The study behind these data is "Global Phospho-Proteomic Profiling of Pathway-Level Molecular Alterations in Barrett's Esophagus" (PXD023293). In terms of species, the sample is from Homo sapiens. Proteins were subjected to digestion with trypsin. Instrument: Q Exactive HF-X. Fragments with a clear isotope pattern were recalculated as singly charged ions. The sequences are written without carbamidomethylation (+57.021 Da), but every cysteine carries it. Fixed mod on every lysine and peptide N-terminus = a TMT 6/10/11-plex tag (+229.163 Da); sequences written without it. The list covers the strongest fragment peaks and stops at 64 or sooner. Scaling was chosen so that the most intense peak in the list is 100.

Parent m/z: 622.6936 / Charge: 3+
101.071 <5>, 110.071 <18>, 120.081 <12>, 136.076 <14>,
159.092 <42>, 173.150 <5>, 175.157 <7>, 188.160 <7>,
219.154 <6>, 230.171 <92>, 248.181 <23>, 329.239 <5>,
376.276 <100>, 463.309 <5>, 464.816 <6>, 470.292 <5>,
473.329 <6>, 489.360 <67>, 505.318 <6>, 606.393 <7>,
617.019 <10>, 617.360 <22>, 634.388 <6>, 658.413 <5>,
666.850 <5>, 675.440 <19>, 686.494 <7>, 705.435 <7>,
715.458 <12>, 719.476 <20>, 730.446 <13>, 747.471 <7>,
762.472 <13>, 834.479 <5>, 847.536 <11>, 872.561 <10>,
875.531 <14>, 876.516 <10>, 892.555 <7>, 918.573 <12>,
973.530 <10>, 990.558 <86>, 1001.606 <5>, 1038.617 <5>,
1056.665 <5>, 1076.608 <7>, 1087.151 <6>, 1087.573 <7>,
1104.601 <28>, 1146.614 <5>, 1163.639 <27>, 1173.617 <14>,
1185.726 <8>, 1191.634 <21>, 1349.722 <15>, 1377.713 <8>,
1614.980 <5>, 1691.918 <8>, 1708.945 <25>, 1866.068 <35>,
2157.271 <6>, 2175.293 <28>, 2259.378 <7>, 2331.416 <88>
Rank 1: RTFLQDNSWIK (secure, 99%)
Mods: only the fixed ones; Calculated monoisotopic mass: 1865.0565 Da; Backbone bonds with an ion: 8 of 10; Source protein: Sciellin (SCEL, O95171); Taxon: Homo sapiens; Neutral mass: 1865.059 Da; Order taken from the database: R1-F3
Fragment annotation: 376.276: y1 | 489.360: y2 | 675.440: y3 | 762.472: y4 | 876.516: y5 | 634.388: b3 | 747.471: b4 | 875.531: b5 | 990.558: b6 | 1104.601: b7 | 1191.634: b8 | 1377.713: b9 | 658.413: y3-NH3 | 470.292: b2-NH3 | 617.360: b3-NH3 | 730.446: b4-NH3 | 973.530: b6-NH3 | 1087.573: b7-NH3 | 1173.617: b8-H2O | 606.393: a3 | 719.476: a4 | 847.536: a5 | 1076.608: a7 | 1163.639: a8 | 1349.722: a9 | 617.019: precursor-NH3³⁺ | 1866.068: precursor | 101.071: Q immonium | 120.081: F immonium | 159.092: W immonium | 230.171: whole tag